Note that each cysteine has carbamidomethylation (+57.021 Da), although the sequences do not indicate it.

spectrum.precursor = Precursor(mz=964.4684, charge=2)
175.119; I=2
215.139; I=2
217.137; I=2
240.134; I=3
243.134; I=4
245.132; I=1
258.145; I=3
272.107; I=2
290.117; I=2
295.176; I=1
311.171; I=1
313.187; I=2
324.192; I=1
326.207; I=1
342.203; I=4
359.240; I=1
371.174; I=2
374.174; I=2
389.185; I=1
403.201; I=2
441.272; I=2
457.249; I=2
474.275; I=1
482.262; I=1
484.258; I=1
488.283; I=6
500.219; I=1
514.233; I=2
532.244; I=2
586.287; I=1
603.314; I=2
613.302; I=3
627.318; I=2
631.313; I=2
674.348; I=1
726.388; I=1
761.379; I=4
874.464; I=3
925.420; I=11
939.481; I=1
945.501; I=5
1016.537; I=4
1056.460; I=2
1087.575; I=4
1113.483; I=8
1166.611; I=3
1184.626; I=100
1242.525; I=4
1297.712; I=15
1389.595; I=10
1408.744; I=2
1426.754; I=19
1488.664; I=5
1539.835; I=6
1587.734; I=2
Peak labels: -
Suggested sequence: EAIAAVSPDVMVCFAYGK
Posterior probability: 60%
Alternative assignments: other (40%)
Observed mass: 1926.922 Da
Likely interfering peptide: VGTMIELPAAALSADEIAR, 2+, precursor 964.51. Ions: y1 at 175.119, b3 at 258.145, y3 at 359.240, b4 at 389.185, y4 at 488.283, y5 at 603.314, b6 at 631.313, y6 at 674.348, y7 at 761.379, y8 at 874.464, y9 at 945.501, y10 at 1016.537, y11 at 1087.575, y12 at 1184.626, y13 at 1297.712, y14 at 1426.754, y15 at 1539.835

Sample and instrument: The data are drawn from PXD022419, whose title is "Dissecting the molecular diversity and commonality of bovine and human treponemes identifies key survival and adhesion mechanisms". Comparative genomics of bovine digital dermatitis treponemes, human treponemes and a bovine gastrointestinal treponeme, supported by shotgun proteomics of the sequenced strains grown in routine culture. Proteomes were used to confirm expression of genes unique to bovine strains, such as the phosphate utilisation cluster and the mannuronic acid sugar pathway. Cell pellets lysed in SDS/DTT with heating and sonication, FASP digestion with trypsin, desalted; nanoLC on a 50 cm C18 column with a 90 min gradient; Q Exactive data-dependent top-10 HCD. The sample: organism: Treponema phagedenis; material: cell pellet. Enzyme: trypsin. Acquisition was done on Q Exactive.